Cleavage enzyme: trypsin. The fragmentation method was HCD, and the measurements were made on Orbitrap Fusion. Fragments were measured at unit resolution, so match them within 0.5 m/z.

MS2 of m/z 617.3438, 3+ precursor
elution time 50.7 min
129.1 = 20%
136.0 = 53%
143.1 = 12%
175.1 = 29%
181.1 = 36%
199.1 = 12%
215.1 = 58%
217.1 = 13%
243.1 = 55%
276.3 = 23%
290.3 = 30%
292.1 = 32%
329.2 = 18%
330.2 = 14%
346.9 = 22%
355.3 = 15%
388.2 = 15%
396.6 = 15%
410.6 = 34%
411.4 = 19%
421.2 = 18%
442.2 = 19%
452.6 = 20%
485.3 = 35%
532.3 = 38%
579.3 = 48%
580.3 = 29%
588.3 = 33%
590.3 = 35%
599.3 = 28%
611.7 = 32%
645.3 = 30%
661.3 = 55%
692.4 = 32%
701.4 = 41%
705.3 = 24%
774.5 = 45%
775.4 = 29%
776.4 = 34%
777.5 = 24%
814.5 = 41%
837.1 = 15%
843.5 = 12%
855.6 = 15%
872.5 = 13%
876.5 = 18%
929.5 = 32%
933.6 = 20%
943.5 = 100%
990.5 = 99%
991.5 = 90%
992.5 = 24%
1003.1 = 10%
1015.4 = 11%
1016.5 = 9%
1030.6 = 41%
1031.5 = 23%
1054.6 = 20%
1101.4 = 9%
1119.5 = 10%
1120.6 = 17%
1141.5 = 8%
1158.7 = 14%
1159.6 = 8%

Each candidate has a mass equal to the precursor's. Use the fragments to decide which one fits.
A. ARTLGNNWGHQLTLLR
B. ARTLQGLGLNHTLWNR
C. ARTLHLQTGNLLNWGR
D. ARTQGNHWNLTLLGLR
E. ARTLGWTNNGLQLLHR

Best fit: C

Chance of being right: 99%
Fragment matches:
215.1  y2-17
579.3  b5
1030.6  y9
532.3  y4
611.7  prec-18^3+
692.4  b6
929.5  y8
645.3  y5
290.3  b5^2+
175.1  y1
705.3  y12^2+
1031.5  y9 M+1
346.9  b6^2+
442.2  b4
329.2  b3
1158.7  y10
872.5  y7
1159.6  y10 M+1
1141.5  y10-17